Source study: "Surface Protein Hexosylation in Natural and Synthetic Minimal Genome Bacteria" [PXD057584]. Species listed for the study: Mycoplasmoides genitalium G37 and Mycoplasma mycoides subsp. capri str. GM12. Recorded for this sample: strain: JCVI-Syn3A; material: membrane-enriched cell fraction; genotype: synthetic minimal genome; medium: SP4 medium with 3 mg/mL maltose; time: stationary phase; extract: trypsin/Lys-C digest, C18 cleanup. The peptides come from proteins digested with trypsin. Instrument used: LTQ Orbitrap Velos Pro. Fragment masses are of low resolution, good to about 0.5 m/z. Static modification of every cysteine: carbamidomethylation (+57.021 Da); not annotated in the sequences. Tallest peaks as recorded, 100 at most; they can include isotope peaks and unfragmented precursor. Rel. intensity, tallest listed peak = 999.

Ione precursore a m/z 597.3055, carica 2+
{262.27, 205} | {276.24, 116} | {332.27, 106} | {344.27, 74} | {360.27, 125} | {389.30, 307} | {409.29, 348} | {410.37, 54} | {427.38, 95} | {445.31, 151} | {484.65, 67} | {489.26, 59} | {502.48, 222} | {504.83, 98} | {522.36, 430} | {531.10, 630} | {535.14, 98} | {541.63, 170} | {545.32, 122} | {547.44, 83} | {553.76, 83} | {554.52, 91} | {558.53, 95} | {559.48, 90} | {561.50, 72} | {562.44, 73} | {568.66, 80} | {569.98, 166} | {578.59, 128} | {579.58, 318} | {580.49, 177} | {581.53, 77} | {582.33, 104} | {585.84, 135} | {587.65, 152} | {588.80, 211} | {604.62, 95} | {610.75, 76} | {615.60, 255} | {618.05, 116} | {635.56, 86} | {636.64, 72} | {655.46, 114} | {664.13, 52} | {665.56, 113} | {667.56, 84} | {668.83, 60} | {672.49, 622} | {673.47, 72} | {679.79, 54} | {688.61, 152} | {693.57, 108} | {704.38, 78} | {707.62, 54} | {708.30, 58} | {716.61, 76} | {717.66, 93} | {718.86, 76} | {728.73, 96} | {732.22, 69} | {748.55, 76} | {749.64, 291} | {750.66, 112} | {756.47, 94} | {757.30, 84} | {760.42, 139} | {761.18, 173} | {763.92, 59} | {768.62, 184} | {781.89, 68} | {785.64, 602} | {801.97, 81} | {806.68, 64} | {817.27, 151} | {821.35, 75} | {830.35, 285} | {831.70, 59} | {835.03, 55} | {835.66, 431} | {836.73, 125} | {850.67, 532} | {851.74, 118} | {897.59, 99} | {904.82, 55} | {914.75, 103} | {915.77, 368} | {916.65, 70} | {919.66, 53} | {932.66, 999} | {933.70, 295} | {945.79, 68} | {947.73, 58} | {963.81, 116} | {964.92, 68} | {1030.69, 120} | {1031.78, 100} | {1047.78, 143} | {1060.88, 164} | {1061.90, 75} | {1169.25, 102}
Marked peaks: b8 (932.66); b9 2+ or y9-H2O 2+ (531.10); b6 (672.49); b7 (785.64); y7 (850.67); y4 (522.36); y3 (409.29); b8 M+1 (933.70); y6 (749.64); p-H2O 2+ (588.80); y2 (262.27); b7-NH3 (768.62); b9 (1060.88); b4 (445.31); y7 M+1 (851.74); y8 (963.81); b6-NH3 (655.46); y6 M+1 (750.66); b4-H2O (427.38); y5 (635.56); b9 M+1 (1061.90); b3 (344.27); b6 M+1 (673.47); y8 M+1 (964.92); y8-H2O (945.79); y3 M+1 (410.37)
Assignment: DDITNLLFKD
How sure: 99%
PTMs: none; Elemental formula: C53H84N12O19; Source protein: lipoate--protein ligase (TS59_0298, A0AAE2EIA9); Protein positions: 325-334